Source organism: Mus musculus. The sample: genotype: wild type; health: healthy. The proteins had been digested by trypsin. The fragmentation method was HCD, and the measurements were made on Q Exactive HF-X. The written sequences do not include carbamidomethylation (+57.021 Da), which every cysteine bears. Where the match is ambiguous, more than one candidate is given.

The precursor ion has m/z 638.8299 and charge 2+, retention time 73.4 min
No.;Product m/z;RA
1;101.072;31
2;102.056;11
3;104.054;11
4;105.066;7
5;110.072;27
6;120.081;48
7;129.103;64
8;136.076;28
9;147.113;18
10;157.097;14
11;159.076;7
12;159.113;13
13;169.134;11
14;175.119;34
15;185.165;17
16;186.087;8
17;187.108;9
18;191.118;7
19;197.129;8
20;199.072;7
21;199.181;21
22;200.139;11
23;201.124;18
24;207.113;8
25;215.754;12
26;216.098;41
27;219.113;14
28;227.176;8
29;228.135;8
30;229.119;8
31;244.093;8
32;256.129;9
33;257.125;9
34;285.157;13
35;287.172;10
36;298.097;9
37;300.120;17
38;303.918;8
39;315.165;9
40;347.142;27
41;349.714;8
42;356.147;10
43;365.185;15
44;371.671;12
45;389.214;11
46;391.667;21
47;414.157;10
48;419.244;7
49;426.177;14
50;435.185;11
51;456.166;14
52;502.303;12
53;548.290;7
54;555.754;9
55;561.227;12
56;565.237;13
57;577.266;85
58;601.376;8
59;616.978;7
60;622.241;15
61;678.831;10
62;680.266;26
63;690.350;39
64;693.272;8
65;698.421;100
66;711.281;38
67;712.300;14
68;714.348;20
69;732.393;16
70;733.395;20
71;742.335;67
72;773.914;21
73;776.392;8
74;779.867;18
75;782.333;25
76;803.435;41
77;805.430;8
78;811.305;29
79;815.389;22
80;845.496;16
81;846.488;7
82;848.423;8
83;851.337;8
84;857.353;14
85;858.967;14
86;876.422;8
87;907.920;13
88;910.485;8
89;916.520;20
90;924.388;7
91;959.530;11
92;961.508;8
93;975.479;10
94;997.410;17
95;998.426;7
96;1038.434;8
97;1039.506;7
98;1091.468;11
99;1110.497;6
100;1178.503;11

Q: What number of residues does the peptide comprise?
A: 11 amino acid residues.

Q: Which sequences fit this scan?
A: ESTNFPVIVDR (confident)

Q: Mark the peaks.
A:
102.056 a1+
120.081 immonium F
175.119 y1+
199.072 b2-H2O+
300.120 b3-H2O+
349.714 y6++
389.214 y3+
414.157 b4-H2O+
502.303 y4+
561.227 b5-H2O+
601.376 y5+
698.421 y6+
845.496 y7+
959.530 y8+
Probably mixed in: HCASPSAASQLILPDSMK (3+, m/z 638.31): y1+ 147.113, b2+ 298.097, y3+ 365.185, b4+ 456.166, y5+ 577.266, y6+ 690.350, y7+ 803.435, y8+ 916.520, b11+ 1110.497